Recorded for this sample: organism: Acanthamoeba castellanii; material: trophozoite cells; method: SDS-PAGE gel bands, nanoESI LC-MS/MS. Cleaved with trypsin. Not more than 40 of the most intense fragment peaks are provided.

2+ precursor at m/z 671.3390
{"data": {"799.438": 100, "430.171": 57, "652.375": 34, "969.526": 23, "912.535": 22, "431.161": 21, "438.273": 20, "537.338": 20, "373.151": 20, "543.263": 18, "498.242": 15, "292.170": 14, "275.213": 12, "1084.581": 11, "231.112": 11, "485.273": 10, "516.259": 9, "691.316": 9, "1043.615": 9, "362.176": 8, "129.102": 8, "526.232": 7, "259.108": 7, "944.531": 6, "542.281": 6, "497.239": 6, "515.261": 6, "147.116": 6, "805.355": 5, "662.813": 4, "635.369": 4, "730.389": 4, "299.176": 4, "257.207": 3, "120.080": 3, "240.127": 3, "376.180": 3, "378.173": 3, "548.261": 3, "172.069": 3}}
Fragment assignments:
- 147.12: y1
- 275.21: y2
- 438.27: y3
- 537.34: y4
- 652.38: y5
- 799.44: y6
- 912.54: y7
- 969.53: y8
- 485.27: y8(2+)
- 542.28: y9(2+)
- 259.11: b2
- 373.15: b3
- 430.17: b4
- 543.26: b5
- 805.36: b7
- 129.10: y1-H2O
- 526.23: b5-NH3
- 231.11: a2
- 515.26: a5
- 662.81: precursor-NH3(2+)
- 172.07: int NG
- 292.17: int YK
- 362.18: int FDV
- 378.17: int DVY
- 120.08: F immonium
Proposed sequence: (pyro)-QFNGLFDVYKK
Confidence in the match: 99%
Mods: cyclisation to pyroglutamate on the N-terminus; Calculated mass: 1340.6765 Da; Bonds covered: 9 of 10; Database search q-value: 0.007; Measured neutral mass: 1340.663 Da